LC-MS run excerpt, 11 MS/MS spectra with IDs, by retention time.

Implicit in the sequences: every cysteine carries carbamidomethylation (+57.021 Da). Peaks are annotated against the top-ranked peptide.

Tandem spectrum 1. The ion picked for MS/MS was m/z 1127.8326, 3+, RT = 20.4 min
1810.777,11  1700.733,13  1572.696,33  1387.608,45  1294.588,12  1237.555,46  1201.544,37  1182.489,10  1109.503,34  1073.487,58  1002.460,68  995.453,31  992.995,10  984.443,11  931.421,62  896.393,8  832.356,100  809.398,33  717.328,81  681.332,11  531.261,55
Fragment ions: 531.261 y5, 717.328 y7 +GE, 832.356 y8 +D, 931.421 y9 +V, 1002.460 y10 +A, 1073.487 y11 +A, 1201.544 y12 +Q, 1387.608 y14 +GE, 1572.696 y16 +GQ, 1700.733 y18 +GA, 681.332 b7, 809.398 b8 +Q, 995.453 b10 +GE, 1109.503 b11 +N, 1237.555 b13 +GA, 1294.588 b14 +G, 984.443 y10-18, 896.393 b20-18^2
Top hit: RGPGGQQQGENGAGSGNEGAGQGEQAAVDGEGGNQR
Conf.: 0.90
Modified residues: none
Formula: C129H205N51O57
Observed mass: 3380.476 Da
Residues whose order the peaks leave open: R1-Q7, G9-E10, G12-A13, S15-E18, G19-A20, G21-Q22, G23-E24, G30-E31, G32-R36

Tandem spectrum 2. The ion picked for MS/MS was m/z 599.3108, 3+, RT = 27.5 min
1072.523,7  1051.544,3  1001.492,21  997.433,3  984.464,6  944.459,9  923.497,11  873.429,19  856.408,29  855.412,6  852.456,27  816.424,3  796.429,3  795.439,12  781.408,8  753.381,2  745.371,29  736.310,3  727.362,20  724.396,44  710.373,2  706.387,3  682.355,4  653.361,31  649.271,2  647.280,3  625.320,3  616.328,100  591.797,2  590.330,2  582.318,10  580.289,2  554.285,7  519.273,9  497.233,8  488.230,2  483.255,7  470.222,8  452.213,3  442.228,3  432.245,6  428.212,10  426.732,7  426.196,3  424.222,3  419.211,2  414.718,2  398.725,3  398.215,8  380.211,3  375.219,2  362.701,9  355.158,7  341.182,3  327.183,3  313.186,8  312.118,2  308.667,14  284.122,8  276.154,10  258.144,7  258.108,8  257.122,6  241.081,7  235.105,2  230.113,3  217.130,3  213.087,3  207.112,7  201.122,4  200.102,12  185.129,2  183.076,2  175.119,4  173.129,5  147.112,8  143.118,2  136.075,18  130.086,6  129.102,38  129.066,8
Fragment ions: 147.112 y1 +K, 276.154 y2 +E, 375.219 y3 +V, 432.245 y4 +G, 519.273 y5 +S, 616.328 y6 +P, 308.667 y6^2, 745.371 y7 +E, 873.429 y8 +Q, 944.459 y9 +A, 1001.492 y10 +G, 1072.523 y11 +A, 582.318 b6, 653.361 b7 +A, 327.183 b7^2, 724.396 b8 +A, 362.701 b8^2, 795.439 b9 +A, 398.215 b9^2, 852.456 b10 +G, 426.732 b10^2, 923.497 b11 +A, 1051.544 b12 +Q, 129.102 y1-18, 130.086 y1-17, 258.144 y2-18, 727.362 y7-18, 855.412 y8-18, 856.408 y8-17, 428.212 y8-18^2, 984.464 y10-17, 706.387 b8-18, 143.118 a2, 129.066 AG internal, 200.102 AQ internal, 213.087 PD internal, 230.113 QE-28 internal, 257.122 GAQ internal, 258.108 QE internal, 284.122 PDA internal, 341.182 KPD internal, 355.158 QEP internal, 426.196 AQEP internal, 470.222 PSGVE internal, 497.233 PDAAAA internal
Top hit: GLKPDAAAAGAQEPSGVEK
Conf.: 0.99
Modified residues: none
Formula: C76H126N22O28
Observed mass: 1794.911 Da
Residues whose order the peaks leave open: G1-A6

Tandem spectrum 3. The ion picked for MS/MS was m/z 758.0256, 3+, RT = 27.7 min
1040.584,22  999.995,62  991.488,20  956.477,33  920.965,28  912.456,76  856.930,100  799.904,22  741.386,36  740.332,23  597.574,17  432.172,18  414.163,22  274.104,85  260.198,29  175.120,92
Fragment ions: 260.198 y2 +LK, 1040.584 y9, 799.904 y14^2, 856.930 y15^2 +N, 920.965 y16^2 +Q, 956.477 y17^2 +A, 999.995 y18^2 +S, 274.104 b3 +SGE, 432.172 b5 +SA, 991.488 y18-17^2, 414.163 b5-18
Top hit: SGESAQNDTNEVHDKAVTELK
Conf.: 0.90
Modified residues: none
Formula: C92H150N28O39
Observed mass: 2271.055 Da
Residues whose order the peaks leave open: S1-E3, D8-V12, H13-E19, L20-K21

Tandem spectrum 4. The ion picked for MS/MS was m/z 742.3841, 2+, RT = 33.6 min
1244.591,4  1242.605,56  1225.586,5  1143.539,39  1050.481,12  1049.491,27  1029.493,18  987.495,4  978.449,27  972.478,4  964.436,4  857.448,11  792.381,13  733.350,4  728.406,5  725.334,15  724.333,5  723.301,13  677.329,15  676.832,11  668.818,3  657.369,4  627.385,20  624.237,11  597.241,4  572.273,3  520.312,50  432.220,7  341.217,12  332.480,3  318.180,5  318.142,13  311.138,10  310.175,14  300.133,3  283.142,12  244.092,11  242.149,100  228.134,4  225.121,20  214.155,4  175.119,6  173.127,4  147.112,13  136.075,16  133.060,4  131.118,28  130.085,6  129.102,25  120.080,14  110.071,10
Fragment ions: 147.112 y1 +K, 310.175 y2 +Y, 520.312 y4 +PL, 657.369 y5 +H, 728.406 y6 +A, 857.448 y7 +E, 972.478 y8 +D, 1029.493 y9 +G, 1143.539 y10 +N, 572.273 y10^2, 1242.605 y11 +V, 242.149 b2 +IQ, 341.217 b3 +V, 964.436 b9, 129.102 y1-18, 130.085 y1-17, 1225.586 y11-17, 676.832 y12-18^2, 677.329 y12-17^2, 225.121 b2-17, 214.155 a2, 228.134 QV internal, 110.071 immonium H, 136.075 immonium Y
Top hit: IQVNGDEAHPLYK
Conf.: 0.99
Modified residues: none
Formula: C66H102N18O21
Observed mass: 1482.754 Da
Residues whose order the peaks leave open: I1-Q2, P10-L11

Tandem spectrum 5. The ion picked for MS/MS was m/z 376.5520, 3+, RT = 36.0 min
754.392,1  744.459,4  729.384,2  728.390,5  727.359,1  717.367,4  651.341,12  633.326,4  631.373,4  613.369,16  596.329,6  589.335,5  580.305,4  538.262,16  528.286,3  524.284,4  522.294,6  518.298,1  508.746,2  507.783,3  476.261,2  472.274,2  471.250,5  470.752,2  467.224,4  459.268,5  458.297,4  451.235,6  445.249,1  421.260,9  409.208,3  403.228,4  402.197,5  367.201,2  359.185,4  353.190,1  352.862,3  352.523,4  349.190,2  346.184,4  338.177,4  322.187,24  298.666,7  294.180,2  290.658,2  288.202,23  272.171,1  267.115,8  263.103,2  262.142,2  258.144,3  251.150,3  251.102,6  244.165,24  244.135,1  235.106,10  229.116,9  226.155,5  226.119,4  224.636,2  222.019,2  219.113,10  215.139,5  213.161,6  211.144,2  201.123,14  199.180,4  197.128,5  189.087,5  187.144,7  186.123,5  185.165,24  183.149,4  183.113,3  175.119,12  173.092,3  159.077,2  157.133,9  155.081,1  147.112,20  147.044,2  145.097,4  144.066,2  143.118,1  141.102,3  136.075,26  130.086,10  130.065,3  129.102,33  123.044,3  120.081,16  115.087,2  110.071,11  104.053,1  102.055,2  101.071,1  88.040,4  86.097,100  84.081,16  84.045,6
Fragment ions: 175.119 y1 +R, 288.202 y2 +I, 403.228 y3 +D, 613.369 y5 +PL, 728.390 y6 +D, 507.783 y9^2 +TGK, 215.139 b2 +IT, 258.144 b5^2 +GKD, 596.329 y5-17, 197.128 b2-18, 187.144 a2, 244.165 a3, 402.197 TGKD internal, 84.081 immonium K-17, 86.097 immonium L/I, 88.040 immonium D
Top hit: ITGKDPLDIR
Conf.: 0.99
Modified residues: none
Formula: C49H86N14O16
Observed mass: 1126.634 Da
Residues whose order the peaks leave open: G3-K4, P6-L7

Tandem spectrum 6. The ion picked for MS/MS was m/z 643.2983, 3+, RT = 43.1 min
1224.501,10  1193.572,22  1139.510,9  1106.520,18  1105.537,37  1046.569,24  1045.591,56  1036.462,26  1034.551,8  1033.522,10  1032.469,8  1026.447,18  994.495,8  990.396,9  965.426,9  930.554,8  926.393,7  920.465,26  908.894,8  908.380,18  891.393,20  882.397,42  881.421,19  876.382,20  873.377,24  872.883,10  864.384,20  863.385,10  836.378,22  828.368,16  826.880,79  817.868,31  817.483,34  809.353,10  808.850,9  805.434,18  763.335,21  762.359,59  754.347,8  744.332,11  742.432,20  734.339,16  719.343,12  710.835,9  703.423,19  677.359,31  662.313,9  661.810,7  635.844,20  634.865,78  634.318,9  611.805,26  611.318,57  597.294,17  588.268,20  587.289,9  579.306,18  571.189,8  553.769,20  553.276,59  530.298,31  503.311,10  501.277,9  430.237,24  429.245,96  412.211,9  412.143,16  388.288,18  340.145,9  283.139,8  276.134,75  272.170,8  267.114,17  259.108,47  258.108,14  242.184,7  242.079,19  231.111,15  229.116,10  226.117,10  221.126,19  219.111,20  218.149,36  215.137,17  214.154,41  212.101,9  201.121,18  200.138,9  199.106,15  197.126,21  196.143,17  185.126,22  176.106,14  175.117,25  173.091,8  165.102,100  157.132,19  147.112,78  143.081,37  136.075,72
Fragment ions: 147.112 y1 +K, 218.149 y2 +A, 429.245 y4 +PN, 677.359 y6 +FT, 762.359 y13^2, 826.880 y14^2 +E, 276.134 b2 +FQ, 891.393 b15^2, 200.138 y2-18, 201.121 y2-17, 817.868 y14-18^2, 259.108 b2-17, 990.396 b8-18, 283.139 PNA internal
Top hit: FQESNECLDKFTPNAK
Conf.: 0.99
Modified residues: only the fixed ones
Formula: C83H126N22O29S
Observed mass: 1926.873 Da
Residues whose order the peaks leave open: F1-Q2, S4-K10, F11-T12, P13-N14

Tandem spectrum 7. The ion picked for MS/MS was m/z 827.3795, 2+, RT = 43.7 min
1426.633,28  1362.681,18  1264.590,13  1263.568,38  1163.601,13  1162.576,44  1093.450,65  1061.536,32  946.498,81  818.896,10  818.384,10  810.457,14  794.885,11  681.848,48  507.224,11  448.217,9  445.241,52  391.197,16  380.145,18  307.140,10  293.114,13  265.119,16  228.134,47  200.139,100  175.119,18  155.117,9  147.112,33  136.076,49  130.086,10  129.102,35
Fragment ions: 147.112 y1 +K, 445.241 y4 +PNS, 1093.450 y10, 1263.568 y12 +GL, 1426.633 y13 +Y, 228.134 b2 +NI, 391.197 b3 +Y, 448.217 b4 +G, 129.102 y1-18, 130.086 y1-17, 200.139 a2, 818.384 parent-18^2, 136.076 immonium Y
Top hit: NIYGLGDCTNTPNSK
Conf.: 0.90
Modified residues: only the fixed ones
Formula: C68H108N20O26S
Observed mass: 1652.744 Da
Residues whose order the peaks leave open: N1-I2, G6-T11, P12-S14
Probable co-eluting peptide: YESLTDPTKLEACK [z=2] - 293.114 b2, 380.145 b3, 507.224 y4, 946.498 y8, 1061.536 y9, 1162.576 y10

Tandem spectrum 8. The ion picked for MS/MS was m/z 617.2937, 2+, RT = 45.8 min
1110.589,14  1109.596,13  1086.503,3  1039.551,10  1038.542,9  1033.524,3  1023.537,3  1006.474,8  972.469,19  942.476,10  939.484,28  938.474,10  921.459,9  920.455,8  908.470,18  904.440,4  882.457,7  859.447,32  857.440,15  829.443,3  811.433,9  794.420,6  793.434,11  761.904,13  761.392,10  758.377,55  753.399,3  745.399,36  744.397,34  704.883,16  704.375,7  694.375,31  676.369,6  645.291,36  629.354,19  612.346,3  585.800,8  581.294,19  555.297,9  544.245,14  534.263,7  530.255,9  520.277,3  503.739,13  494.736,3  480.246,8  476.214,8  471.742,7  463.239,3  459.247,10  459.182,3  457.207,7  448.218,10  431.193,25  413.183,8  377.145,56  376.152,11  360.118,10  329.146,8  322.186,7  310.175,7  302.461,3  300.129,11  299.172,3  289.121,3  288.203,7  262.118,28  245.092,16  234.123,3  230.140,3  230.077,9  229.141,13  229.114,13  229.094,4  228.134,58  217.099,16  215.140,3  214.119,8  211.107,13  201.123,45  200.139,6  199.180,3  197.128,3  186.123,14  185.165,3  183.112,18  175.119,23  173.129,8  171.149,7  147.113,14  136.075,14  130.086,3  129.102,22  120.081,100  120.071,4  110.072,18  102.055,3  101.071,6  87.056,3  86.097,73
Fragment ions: 147.113 y1 +K, 310.175 y2 +Y, 457.207 y3 +M[Oxidation], 544.245 y4 +S, 645.291 y5 +T, 758.377 y6 +I, 857.440 y7 +V, 972.469 y8 +D, 1086.503 y9 +N, 262.118 b2 +FN, 377.145 b3 +D, 476.214 b4 +V, 129.102 y1-18, 130.086 y1-17, 480.246 y4-64, 581.294 y5-64, 694.375 y6-64, 908.470 y8-64, 245.092 b2-17, 360.118 b3-17, 459.182 b4-17, 234.123 a2, 448.218 a4, 329.146 NDV internal, 86.097 immonium L/I, 87.056 immonium N, 120.081 immonium F, 136.075 immonium Y
Top hit: FNDVITSM[Oxidation]YK
Conf.: 0.99
Modified residues: oxidation on M8
Formula: C55H84N12O18S
Observed mass: 1232.573 Da
Residues whose order the peaks leave open: none

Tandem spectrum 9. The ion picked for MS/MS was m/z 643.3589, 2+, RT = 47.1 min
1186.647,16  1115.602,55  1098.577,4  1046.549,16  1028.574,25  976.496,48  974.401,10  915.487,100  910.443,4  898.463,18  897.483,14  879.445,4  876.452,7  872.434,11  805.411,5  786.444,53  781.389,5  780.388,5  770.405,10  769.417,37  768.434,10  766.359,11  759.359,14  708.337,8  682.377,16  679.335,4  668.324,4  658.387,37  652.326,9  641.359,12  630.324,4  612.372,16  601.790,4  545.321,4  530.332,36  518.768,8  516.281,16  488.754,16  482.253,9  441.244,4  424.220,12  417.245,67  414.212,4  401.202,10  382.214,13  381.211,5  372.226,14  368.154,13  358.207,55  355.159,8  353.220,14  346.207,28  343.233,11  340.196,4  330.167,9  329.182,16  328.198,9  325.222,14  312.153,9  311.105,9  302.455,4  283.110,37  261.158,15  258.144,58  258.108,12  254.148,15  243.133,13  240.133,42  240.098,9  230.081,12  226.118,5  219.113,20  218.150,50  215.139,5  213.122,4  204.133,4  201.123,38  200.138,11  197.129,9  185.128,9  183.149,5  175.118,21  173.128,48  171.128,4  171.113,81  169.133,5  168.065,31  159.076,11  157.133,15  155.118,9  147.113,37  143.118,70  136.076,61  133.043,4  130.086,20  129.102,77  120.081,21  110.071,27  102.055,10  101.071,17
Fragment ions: 147.113 y1 +K, 218.150 y2 +A, 346.207 y3 +Q, 417.245 y4 +A, 530.332 y5 +L, 658.387 y6 +Q, 786.444 y7 +Q, 915.487 y8 +E, 1028.574 y9 +L, 1115.602 y10 +S, 1186.647 y11 +A, 171.113 b2 +VA, 258.144 b3 +S, 129.102 y1-18, 130.086 y1-17, 200.138 y2-18, 201.123 y2-17, 328.198 y3-18, 329.182 y3-17, 641.359 y6-17, 769.417 y7-17, 897.483 y8-18, 898.463 y8-17, 1098.577 y10-17, 240.133 b3-18, 353.220 b4-18, 143.118 a2, 157.133 LA-28 internal, 159.076 AS internal, 185.128 LA internal, 215.139 LE-28 internal, 240.098 EQ-18 internal, 243.133 LE internal, 258.108 EQ internal, 312.153 SLE-18 internal, 330.167 SLE internal, 401.202 ASLE internal, 441.244 QQLA internal, 101.071 immonium Q, 102.055 immonium E
Top hit: VASLEQQLAQAK
Conf.: 0.99
Modified residues: none
Formula: C55H96N16O19
Observed mass: 1284.703 Da
Residues whose order the peaks leave open: none

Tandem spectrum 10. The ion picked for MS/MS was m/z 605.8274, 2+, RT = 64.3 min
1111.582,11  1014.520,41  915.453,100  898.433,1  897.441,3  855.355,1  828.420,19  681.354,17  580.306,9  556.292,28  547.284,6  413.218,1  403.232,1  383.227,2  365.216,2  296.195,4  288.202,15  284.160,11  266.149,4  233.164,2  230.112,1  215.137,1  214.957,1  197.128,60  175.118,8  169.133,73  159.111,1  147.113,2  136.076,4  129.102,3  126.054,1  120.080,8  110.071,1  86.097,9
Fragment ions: 175.118 y1 +R, 288.202 y2 +L, 580.306 y4 +YE, 681.354 y5 +T, 828.420 y6 +F, 915.453 y7 +S, 1014.520 y8 +V, 1111.582 y9 +P, 556.292 y9^2, 197.128 b2 +VP, 296.195 b3 +V, 383.227 b4 +S, 897.441 y7-18, 898.433 y7-17, 547.284 y9-18^2, 365.216 b4-18, 169.133 a2, 266.149 PVS-18 internal, 284.160 PVS internal, 86.097 immonium L/I, 120.080 immonium F, 136.076 immonium Y
Top hit: VPVSFTYELR
Conf.: 0.99
Modified residues: none
Formula: C57H87N13O16
Observed mass: 1209.640 Da
Residues whose order the peaks leave open: Y7-E8

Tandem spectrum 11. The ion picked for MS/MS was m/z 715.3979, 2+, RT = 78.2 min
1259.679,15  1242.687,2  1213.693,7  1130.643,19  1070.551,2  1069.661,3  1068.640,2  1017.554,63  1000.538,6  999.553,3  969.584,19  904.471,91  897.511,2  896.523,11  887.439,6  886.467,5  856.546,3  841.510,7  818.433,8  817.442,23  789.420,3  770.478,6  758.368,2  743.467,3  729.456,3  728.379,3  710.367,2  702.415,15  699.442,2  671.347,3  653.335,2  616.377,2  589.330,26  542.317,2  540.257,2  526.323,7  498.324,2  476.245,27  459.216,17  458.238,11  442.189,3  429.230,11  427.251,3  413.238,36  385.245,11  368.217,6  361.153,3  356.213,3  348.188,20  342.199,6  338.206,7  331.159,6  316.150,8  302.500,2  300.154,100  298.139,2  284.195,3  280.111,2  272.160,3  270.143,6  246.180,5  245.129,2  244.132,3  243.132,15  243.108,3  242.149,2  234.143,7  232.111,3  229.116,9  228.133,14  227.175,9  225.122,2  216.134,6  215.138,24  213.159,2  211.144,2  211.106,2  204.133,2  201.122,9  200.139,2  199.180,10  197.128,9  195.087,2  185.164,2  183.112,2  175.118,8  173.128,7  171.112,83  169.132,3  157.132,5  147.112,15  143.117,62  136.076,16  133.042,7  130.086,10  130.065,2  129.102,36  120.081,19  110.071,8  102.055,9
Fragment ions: 147.112 y1 +K, 234.143 y2 +S, 348.188 y3 +N, 476.245 y4 +Q, 589.330 y5 +I, 702.415 y6 +I, 817.442 y7 +D, 904.471 y8 +S, 1017.554 y9 +L, 1130.643 y10 +I, 1259.679 y11 +E, 171.112 b2 +AV, 300.154 b3 +E, 413.238 b4 +I, 526.323 b5 +L, 728.379 b7 +SD, 129.102 y1-18, 130.086 y1-17, 216.134 y2-18, 331.159 y3-17, 458.238 y4-18, 459.216 y4-17, 886.467 y8-18, 887.439 y8-17, 999.553 y9-18, 1000.538 y9-17, 710.367 b7-18, 143.117 a2, 272.160 a3, 385.245 a4, 498.324 a5, 173.128 LS-28 internal, 183.112 LS-18 internal, 199.180 IL-28 internal, 201.122 LS internal, 211.106 VE-18 internal, 215.138 EI-28 internal, 225.122 EI-18 internal, 227.175 IL internal, 229.116 VE internal, 242.149 IQ internal, 243.108 QN internal, 243.132 EI internal, 298.139 LSD-18 internal, 316.150 LSD internal, 342.199 VEI internal, 429.230 ILSD internal, 102.055 immonium E
Top hit: AVEILSDIIQNSK
Conf.: 0.99
Modified residues: none
Formula: C62H108N16O22
Observed mass: 1428.781 Da
Residues whose order the peaks leave open: A1-V2

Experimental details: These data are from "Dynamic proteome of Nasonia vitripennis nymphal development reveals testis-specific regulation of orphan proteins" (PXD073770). The sample was obtained from Nasonia vitripennis. Digestion was done with trypsin. Note that the instrument was Q Exactive HF.